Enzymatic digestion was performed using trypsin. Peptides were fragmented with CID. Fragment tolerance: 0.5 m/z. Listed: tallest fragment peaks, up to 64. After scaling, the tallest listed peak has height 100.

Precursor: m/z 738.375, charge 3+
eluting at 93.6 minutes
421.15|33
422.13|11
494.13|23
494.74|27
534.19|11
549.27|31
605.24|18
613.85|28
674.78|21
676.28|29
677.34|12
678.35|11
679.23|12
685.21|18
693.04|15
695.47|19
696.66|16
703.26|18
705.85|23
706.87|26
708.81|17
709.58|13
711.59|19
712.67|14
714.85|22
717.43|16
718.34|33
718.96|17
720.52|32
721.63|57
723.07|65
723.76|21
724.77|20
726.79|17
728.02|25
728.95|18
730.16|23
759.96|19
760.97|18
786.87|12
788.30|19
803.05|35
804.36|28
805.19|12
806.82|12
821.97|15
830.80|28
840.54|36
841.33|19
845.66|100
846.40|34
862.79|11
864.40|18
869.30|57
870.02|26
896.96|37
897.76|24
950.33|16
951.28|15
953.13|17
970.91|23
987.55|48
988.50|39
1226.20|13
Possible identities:
1. (+57.02)-C(+57.02)VEQTGAFFEPTLAALFVR - 25%
2. C(+57.02)VE(+57.02)QTGAFFEPTLAALFVR - 5%
3. anything else - 70%
Precursor neutral mass: 2212.103 Da
Peak annotations for the first candidate:
| m/z | ion |
|---|---|
| 421.15 | y3 |
| 422.13 | y3 M+1 |
| 494.13 | y9²⁺ |
| 534.19 | y4 |
| 549.27 | b9²⁺ |
| 605.24 | y5 |
| 613.85 | b10²⁺ |
| 676.28 | y6 |
| 677.34 | y6 M+1 |
| 705.85 | y12²⁺ |
| 803.05 | b7 |
| 840.54 | b15²⁺ |
| 896.96 | b16²⁺ |
| 950.33 | b8 |
| 987.55 | y9 |